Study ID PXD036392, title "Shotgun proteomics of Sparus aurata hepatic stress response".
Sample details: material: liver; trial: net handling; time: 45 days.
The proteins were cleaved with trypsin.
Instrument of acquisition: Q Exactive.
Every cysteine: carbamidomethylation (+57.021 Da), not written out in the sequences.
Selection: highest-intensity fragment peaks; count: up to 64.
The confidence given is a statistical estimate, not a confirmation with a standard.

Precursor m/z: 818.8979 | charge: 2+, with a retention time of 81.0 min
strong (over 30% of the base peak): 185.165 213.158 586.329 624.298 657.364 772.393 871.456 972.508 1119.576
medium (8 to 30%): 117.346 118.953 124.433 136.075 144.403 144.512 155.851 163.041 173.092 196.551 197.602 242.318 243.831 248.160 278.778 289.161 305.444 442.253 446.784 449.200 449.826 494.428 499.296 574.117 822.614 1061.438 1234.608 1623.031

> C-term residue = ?
The residue is arginine (R).

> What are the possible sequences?
* EATTDFTVDASPLNR (confident)

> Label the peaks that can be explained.
y7	772.393
y8	871.456
y9	972.508
y10	1119.576
y6	657.364
y5	586.329
y4	499.296
y11	1234.608
a2	173.092
y2	289.161

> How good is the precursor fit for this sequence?
Theory gives m/z 818.8943; the error is then +4.4 ppm.

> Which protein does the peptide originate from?
Filamin B (FLNB, A0A671XTP3), residues 1253 to 1267.

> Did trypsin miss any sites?
No missed sites.

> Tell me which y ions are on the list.
y2, y4, y5, y6, y7, y8, y9, y10 and y11.